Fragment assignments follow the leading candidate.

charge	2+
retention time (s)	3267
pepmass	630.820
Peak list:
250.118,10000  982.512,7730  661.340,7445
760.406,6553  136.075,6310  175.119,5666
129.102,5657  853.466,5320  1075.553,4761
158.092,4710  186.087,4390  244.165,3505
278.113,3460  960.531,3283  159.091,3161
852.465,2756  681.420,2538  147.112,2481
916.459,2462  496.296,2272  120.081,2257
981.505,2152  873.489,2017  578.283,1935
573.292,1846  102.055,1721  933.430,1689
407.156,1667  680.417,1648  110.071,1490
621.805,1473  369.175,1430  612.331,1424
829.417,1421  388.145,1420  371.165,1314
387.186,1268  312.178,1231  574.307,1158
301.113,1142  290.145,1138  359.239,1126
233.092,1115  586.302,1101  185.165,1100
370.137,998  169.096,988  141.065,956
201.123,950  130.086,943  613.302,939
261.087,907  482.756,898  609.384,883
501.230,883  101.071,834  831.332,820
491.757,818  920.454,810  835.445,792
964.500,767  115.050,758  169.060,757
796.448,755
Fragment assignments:
ion	m/z
immonium H	110.07
immonium Y	136.08
a2	158.09
b2-17	169.06
y1	175.12
b2	186.09
b3	301.11
y2	312.18
b4-18	370.14
internal-ADSL	387.19
b4	388.15
b5	501.23
y4	574.31
y5	661.34
y6	760.41
y7	873.49
y8	960.53
y9	1075.55
Candidate: NADSLVSYVHR
Est. probability: 0.99
Intensity explained: 37% | Precursor neutral mass: 1259.625 Da

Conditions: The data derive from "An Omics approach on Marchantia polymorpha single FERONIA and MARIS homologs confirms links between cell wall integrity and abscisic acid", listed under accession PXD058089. Material from Marchantia polymorpha was analysed. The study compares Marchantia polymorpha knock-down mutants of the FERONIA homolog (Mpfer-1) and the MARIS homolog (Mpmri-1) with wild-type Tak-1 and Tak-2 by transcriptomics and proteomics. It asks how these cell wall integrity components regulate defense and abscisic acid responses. Sample details: run type: fraction series; material: thallus with rhizoids; pooled conditions: Tak-1, Tak-2, Mpfer-1, Mpmri-1; extract: strong cation exchange fractionation; fraction: SCX fraction 8. Protein cleavage by trypsin. MS/MS on Q Exactive Plus, fragmentation by HCD.